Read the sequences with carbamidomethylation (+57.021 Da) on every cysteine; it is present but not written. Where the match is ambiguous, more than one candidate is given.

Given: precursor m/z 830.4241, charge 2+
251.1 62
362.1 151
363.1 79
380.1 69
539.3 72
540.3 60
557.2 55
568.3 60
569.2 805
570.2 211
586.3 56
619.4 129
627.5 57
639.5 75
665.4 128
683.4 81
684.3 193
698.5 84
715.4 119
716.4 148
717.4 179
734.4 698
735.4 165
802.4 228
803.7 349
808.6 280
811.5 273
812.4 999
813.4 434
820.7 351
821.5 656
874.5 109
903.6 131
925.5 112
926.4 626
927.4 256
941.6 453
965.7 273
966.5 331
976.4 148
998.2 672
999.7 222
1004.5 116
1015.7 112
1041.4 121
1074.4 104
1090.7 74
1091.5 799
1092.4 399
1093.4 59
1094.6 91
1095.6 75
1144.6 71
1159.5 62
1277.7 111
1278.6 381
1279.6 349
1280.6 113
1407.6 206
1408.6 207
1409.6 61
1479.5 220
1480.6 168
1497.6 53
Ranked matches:
#1 R[Label:13C(6)]LTLEDLEDSWDR[Label:13C(6)] - almost certain, 99%
Modified residues: a heavy SILAC label on R1 and a heavy SILAC label on R13
Elemental formula: C58[13C]12H110N20O26
Calculated monoisotopic mass: 1658.8303 Da
Cleavages seen: 5 of 12
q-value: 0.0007
From protein: Pre-mRNA-processing-splicing factor 8 (PRPF8, Q6P2Q9)
Protein positions: 1402-1414
Taxon: Homo sapiens
Annotated peaks: y4 569.2 | y5 684.3 | y7 926.4 | y8 1041.4 | y12 1497.6 | b5 619.4 | b6 734.4 | b8 976.4 | b9 1091.5 | b6-H2O 716.4 | b6-NH3 717.4 | b9-NH3 1074.4 | p-H2O(2+) 821.5 | y4+i 570.2 | b6+i 735.4 | y7+i 927.4 | b9+i 1092.4

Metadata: Source organism: Homo sapiens. The sample: strain: 293T; material: cell lysate; extract: streptavidin affinity purification. Proteolysis was carried out with trypsin. For these measurements the instrument was LTQ Orbitrap Velos. MS2 resolution: low (0.5 m/z tolerance).